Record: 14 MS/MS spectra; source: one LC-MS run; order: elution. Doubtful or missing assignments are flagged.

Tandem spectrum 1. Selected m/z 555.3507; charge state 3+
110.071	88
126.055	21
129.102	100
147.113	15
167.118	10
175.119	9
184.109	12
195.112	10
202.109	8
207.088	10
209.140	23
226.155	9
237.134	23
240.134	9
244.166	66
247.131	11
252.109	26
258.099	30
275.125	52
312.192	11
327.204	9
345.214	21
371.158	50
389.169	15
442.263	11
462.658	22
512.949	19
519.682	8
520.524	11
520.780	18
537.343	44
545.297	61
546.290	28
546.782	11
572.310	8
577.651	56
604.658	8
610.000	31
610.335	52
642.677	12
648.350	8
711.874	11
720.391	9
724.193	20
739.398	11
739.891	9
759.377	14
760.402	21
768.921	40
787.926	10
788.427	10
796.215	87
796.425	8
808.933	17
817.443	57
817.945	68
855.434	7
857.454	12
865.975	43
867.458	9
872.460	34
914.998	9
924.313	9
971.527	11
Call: unidentified
Neutral mass: 1663.030 Da

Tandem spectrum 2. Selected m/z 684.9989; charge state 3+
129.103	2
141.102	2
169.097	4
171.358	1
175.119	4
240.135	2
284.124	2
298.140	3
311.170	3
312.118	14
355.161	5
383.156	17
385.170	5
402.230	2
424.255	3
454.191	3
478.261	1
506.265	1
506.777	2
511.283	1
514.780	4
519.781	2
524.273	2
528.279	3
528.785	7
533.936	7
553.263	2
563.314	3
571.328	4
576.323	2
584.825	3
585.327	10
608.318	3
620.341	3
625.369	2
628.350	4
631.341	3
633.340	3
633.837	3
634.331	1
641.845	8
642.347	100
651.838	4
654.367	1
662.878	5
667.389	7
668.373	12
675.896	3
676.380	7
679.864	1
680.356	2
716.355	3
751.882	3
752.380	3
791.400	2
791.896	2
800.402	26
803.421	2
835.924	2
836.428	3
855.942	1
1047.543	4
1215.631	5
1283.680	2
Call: none found
Neutral mass: 2051.975 Da

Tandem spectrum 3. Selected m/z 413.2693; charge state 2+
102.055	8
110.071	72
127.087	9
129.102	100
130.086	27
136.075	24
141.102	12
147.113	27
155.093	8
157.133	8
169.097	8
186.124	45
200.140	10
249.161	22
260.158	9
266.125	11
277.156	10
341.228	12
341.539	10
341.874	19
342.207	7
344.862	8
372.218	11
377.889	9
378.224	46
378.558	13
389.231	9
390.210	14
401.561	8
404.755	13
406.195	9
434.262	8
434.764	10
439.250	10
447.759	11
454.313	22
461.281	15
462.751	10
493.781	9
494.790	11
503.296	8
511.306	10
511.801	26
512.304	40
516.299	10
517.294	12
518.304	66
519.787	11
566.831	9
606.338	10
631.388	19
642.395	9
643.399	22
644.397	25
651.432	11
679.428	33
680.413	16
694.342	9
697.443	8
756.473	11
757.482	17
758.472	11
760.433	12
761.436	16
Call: no peptide assigned
Neutral mass: 824.524 Da

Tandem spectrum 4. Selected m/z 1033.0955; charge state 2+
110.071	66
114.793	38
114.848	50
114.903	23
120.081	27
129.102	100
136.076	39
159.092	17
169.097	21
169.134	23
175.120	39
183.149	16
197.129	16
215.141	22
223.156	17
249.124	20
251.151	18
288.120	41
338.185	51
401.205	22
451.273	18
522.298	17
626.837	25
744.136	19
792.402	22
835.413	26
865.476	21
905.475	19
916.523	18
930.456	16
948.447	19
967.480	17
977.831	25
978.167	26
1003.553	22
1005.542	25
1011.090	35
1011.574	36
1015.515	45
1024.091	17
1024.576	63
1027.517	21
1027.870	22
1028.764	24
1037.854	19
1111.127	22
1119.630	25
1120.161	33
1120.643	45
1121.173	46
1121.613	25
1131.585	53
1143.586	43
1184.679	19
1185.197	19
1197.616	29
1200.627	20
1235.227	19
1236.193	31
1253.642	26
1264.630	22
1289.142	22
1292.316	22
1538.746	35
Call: unidentified
Neutral mass: 2064.176 Da

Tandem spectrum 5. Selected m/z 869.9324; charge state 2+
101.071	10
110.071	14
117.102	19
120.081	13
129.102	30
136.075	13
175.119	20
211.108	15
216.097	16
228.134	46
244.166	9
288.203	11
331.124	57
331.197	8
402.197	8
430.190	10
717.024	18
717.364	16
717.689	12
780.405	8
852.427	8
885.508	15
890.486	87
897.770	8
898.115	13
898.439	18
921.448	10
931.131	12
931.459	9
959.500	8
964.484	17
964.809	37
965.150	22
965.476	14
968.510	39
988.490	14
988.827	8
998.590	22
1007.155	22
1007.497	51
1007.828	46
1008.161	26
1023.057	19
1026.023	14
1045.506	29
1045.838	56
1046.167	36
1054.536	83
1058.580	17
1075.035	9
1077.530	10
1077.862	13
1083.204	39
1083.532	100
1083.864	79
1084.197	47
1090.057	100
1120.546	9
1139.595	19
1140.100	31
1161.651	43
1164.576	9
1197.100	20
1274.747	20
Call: MAGAVFVTETGGICNLR
Match probability: 25%
Not ruled out: anything else, probability 75%
Neutral mass: 1737.850 Da
Peak identities: 120.081 immonium F, 175.119 y1, 288.203 y2, 1007.497 b10, 1045.506 y10-18
Apparently also in the isolation window: GTSGYLYLDNIVLSPK, 2+, precursor 870.47. Ions: 244.166 y2, 331.197 y3, 885.508 y8, 998.590 y9, 1161.651 y10

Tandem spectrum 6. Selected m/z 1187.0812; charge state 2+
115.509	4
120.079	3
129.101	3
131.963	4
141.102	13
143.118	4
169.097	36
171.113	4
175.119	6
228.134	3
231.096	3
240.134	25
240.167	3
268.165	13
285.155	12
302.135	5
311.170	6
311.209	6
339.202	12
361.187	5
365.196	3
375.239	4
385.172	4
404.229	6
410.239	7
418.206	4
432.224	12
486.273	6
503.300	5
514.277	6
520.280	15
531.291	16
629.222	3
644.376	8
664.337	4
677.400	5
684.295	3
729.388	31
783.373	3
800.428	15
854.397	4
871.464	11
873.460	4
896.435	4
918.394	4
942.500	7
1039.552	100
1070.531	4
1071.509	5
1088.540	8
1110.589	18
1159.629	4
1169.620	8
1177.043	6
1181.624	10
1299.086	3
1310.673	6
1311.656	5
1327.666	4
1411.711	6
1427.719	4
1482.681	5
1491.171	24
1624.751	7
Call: unidentified
Neutral mass: 2372.148 Da

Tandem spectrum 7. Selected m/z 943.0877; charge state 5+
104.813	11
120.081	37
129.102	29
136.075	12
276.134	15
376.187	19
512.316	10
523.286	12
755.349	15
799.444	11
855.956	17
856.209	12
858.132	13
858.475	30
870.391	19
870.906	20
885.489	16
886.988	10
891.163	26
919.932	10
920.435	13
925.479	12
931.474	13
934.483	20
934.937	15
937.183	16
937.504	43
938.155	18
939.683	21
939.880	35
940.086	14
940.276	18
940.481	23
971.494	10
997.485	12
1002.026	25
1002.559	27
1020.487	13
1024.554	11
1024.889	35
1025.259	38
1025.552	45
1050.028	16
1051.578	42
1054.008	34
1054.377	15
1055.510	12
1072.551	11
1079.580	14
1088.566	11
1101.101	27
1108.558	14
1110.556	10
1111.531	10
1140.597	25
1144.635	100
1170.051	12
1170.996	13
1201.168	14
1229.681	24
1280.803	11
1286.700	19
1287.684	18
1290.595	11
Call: unassigned
Neutral mass: 4710.402 Da

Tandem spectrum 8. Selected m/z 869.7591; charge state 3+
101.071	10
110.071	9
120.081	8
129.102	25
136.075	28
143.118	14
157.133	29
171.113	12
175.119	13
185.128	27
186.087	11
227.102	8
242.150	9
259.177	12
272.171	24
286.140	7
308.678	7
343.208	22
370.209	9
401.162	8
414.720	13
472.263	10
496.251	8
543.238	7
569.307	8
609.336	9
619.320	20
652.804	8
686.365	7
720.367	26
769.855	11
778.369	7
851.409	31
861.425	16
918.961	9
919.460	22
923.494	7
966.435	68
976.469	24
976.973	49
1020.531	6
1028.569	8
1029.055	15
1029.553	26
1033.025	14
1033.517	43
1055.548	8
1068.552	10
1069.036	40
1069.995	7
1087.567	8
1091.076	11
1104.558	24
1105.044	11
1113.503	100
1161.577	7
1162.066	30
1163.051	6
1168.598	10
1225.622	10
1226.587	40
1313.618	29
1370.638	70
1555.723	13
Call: DGLDAAIDSTLENYSPERVSAIDR
Match probability: 90%
Not ruled out: none found
Explained intensity: 15%; Bonds covered: 7 of 23; Taxon: Akkermansia muciniphila; Neutral mass: 2606.255 Da
Peak identities: 136.075 immonium Y, 175.119 y1, 286.140 b3, 401.162 b4, 543.238 b6, 918.961 y16^2, 976.469 y17^2, 976.973 y17^2+i, 1033.025 y18^2, 1068.552 y19^2, 1161.577 y21^2

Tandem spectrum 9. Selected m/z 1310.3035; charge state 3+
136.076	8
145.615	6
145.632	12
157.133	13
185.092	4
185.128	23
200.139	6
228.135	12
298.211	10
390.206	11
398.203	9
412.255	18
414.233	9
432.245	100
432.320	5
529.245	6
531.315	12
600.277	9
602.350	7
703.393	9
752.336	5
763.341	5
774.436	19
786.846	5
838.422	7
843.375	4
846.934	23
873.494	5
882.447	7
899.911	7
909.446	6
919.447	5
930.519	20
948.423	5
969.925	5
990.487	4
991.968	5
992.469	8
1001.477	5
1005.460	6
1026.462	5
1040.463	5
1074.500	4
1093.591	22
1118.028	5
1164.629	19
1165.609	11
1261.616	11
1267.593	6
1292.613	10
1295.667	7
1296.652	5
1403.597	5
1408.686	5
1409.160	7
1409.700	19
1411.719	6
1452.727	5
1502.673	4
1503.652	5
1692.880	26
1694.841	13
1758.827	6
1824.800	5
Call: AVLNP(ox)GDEVLYHEPCYVSYAPSVNMAYGVATAVPTSK
Match probability: 75%
Not ruled out: AVLNPGDEVLYH(ox)EPCYVSYAPSVNMAYGVATAVPTSK, probability 10%; anything else, probability 15%
Taxon: Akkermansia muciniphila; Neutral mass: 3927.889 Da
Peak identities under the best match: 136.076 immonium Y, 185.092 int(PS), 200.139 int(LN-28), 228.135 int(LN), 398.203 int(LNP(ox)G), 414.233 y4-18, 432.245 y4, 529.245 int(PSVNM), 531.315 y5, 600.277 int(PSVNMA), 602.350 y6, 703.393 y7, 774.436 y8, 838.422 y17-17^2, 846.934 y17^2, 873.494 y9, 882.447 y18^2, 899.911 b16-18^2, 930.519 y10, 1074.500 b19-18^2, 1093.591 y11, 1164.629 y12, 1295.667 y13, 1409.700 y14, 1692.880 y17

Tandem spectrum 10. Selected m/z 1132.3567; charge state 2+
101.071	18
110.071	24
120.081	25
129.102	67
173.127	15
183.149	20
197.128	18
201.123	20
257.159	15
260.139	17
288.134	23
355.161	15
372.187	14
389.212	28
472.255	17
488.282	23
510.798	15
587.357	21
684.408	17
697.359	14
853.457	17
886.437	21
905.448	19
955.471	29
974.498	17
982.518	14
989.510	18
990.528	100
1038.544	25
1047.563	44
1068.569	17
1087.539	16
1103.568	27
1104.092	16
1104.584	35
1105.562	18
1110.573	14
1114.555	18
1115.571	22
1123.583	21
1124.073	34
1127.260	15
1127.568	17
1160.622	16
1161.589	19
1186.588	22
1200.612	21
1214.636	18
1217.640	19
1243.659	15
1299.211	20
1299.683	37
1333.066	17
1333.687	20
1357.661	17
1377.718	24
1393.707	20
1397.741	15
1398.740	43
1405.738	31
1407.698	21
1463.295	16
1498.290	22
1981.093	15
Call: no reliable match
Neutral mass: 2262.699 Da

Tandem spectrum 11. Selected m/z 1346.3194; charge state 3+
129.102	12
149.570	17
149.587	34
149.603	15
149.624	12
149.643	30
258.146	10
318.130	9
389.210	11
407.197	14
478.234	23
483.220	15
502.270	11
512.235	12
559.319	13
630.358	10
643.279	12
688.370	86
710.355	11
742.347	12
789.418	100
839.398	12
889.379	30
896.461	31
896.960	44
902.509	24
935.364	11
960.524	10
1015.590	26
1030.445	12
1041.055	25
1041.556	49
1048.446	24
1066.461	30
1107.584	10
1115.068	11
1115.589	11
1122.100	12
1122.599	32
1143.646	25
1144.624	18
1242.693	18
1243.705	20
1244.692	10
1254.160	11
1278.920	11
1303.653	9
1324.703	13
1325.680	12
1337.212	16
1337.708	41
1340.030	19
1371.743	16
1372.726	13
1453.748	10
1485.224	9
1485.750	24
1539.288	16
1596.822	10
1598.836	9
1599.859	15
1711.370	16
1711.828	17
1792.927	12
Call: no reliable match
Neutral mass: 4035.936 Da

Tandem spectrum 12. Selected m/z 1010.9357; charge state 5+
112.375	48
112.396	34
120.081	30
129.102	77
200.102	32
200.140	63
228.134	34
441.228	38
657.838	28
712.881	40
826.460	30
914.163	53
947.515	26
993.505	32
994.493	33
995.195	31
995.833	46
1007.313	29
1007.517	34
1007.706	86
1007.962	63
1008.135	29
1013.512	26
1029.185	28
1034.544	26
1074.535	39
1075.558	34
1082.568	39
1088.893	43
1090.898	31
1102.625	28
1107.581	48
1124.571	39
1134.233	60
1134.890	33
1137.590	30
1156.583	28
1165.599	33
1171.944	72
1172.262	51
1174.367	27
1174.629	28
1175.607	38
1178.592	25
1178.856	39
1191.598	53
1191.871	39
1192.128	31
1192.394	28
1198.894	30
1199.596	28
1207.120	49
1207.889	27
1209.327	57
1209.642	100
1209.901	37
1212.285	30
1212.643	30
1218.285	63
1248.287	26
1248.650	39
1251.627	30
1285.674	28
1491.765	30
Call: unassigned
Neutral mass: 5049.642 Da

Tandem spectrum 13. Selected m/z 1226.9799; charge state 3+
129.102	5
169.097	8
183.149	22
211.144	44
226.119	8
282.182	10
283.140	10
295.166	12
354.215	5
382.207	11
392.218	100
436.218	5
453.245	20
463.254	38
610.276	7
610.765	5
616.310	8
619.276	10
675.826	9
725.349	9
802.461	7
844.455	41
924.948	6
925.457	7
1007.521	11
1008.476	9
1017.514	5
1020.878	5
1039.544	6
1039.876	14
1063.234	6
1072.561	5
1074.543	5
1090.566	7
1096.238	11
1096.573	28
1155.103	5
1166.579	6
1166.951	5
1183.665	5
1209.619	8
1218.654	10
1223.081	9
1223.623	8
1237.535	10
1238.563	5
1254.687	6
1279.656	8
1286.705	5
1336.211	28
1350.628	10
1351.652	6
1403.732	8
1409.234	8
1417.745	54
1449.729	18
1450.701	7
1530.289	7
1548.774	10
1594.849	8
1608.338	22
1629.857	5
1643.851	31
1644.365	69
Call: not identified
Neutral mass: 3677.918 Da

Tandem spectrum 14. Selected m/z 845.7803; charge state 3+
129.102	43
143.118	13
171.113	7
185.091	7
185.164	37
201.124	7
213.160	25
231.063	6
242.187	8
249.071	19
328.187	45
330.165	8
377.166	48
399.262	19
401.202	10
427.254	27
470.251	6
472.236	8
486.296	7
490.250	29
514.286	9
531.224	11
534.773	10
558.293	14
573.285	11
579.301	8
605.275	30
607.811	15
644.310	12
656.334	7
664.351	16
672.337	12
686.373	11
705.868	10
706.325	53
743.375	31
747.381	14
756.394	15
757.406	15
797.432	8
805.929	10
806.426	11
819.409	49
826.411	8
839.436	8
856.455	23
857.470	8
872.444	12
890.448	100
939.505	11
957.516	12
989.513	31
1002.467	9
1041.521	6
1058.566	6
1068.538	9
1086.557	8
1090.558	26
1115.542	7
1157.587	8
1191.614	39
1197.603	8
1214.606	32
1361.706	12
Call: no peptide assigned
Neutral mass: 2534.319 Da

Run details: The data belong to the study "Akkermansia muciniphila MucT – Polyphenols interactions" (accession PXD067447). The origin of the sample is Akkermansia muciniphila ATCC BAA-835. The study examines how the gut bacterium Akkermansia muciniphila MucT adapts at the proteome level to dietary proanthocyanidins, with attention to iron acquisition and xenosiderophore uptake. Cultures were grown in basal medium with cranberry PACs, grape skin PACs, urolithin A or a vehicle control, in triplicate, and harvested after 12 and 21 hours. Recorded for this sample: strain: MucT (ATCC BAA-835); material: cells; medium: basal medium; treatment: vehicle control; time: 12 h. Protein digestion was performed with trypsin. Recorded with HCD fragmentation (instrument: Orbitrap Exploris 480).